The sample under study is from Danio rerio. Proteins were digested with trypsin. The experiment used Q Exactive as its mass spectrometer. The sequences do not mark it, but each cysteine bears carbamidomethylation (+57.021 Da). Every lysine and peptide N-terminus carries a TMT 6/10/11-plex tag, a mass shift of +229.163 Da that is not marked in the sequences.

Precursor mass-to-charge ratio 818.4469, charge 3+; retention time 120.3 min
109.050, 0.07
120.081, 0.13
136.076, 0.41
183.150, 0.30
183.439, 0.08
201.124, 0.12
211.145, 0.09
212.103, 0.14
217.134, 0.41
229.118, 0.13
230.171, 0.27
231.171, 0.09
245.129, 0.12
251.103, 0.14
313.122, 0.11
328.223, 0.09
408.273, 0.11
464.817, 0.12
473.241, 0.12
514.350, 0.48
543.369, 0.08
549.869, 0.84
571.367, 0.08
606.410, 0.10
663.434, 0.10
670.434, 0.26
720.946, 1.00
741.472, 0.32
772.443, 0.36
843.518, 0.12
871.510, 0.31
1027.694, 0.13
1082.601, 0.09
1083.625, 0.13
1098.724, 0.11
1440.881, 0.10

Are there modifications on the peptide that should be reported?
Negative.

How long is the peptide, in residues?
It has 17 residues.

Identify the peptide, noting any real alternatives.
KVEIVAINDPFIDLDYM
Posterior probability: 99%

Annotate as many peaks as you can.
{"120.081": "immonium F", "136.076": "immonium Y", "201.124": "internal VE-CO", "217.134": "internal PF-CO", "229.118": "internal VE", "230.171": "whole tag", "231.171": "whole tag M+1", "245.129": "internal PF", "313.122": "y2", "408.273": "b3++", "464.817": "b4++", "473.241": "internal DPFI", "514.350": "b5++", "549.869": "b6++", "606.410": "b7++", "663.434": "b8++", "720.946": "b9++", "1027.694": "b5", "1098.724": "b6", "1440.881": "b9"}